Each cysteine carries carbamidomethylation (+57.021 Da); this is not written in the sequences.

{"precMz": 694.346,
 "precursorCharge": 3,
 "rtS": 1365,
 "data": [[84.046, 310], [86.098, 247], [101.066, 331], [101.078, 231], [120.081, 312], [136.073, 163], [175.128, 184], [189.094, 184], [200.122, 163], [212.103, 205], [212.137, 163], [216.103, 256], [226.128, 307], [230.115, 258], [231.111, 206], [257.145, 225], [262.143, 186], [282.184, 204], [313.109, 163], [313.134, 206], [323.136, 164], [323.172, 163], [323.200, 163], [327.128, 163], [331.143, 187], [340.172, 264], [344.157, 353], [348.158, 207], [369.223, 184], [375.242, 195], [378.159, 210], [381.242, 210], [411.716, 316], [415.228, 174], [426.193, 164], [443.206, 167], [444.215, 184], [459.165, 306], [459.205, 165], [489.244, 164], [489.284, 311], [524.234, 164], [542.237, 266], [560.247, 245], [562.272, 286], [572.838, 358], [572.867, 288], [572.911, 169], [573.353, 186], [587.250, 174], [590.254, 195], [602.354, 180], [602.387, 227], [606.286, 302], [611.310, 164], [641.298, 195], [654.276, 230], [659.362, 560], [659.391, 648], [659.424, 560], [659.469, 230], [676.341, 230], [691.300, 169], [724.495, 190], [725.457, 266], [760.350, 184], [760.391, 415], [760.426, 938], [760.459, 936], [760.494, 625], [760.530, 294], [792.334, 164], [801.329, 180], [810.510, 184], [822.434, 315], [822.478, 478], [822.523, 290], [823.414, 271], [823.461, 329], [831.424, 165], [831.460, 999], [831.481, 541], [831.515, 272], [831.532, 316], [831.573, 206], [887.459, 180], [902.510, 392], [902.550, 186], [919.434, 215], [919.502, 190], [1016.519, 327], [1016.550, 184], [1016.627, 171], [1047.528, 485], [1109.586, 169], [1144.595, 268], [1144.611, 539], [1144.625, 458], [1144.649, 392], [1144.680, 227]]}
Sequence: DSQQTEFTQNAATGLNISR (99%)
Backbone bonds with an ion: 12 of 18; Residues the ladder does not order: D1-Q4, E6-T8, S18-R19
Fragment assignments: 262.143 (y2); 375.242 (y3); 489.284 (y4); 602.354 (y5); 659.391 (y6); 760.426 (y7); 831.460 (y8); 902.510 (y9); 1016.550 (y10); 1144.611 (y11); 459.165 (b4); 560.247 (b5); 313.109 (b3-H2O); 542.237 (b5-H2O); 212.103 (ATG-H2O internal); 230.115 (ATG internal); 344.157 (SQQ internal); 84.046 (imm. E-H2O); 86.098 (imm. L/I); 120.081 (imm. F)

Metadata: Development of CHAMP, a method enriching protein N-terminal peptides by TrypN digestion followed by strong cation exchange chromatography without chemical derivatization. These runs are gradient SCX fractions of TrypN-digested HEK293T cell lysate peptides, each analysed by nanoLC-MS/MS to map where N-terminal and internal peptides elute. The sample: run type: fraction series; organism: Homo sapiens; strain: HEK293T; material: cells; extract: TrypN digest, SCX salt gradient fractionation; fraction: SCX fraction 16. Digestion protease: trypsin. Data acquired on Orbitrap Fusion Lumos.